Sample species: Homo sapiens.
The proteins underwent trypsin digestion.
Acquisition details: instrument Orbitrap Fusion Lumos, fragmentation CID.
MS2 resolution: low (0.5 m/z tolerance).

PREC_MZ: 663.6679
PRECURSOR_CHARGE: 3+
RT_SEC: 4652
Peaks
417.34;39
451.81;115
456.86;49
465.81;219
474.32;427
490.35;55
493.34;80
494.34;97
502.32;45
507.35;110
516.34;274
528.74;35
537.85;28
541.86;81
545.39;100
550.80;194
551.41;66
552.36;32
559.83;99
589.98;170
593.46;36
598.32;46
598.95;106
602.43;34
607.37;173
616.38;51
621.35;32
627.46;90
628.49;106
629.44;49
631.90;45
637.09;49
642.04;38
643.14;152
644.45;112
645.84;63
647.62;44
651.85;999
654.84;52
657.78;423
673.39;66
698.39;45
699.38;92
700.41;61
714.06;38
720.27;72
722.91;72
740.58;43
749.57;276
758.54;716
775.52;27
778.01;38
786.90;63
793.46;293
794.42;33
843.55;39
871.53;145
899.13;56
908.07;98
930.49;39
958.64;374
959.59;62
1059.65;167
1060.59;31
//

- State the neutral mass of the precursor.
  Take the m/z, subtract 1.00728, multiply what remains by 3, and you get 1987.982 Da.

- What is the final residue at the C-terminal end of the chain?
  It is arginine (R).

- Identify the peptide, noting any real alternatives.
  (+229.16)-EDFGDHTSLNVQLER 0.99

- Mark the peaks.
  758.54 y6 or y13++; 474.32 b2; 657.78 p-H2O+++; 958.64 y8; 793.46 b5; 749.57 y13-H2O++; 516.34 b7++; 465.81 b6++; 550.80 b8-H2O++; 607.37 b9-H2O++; 589.98 y10-H2O++; 1059.65 y9; 871.53 y7; 644.45 y5; 507.35 b7-H2O++; 598.95 y10++; 545.39 y4; 559.83 b8++; 908.07 b14++; 627.46 y5-NH3; 722.91 b11++; 673.39 b10++; 959.59 y8 isotope; 616.38 b9++; 843.55 b13++; 417.34 y3; 930.49 b6; 593.46 a3; 794.42 b5 isotope; 621.35 b3; 1060.59 y9 isotope

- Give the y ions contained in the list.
  y3, y4, y5, y7, y8, y9 and y10.

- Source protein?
  RB1-inducible coiled-coil protein 1 (RB1CC1, Q8TDY2), residues 786 to 800.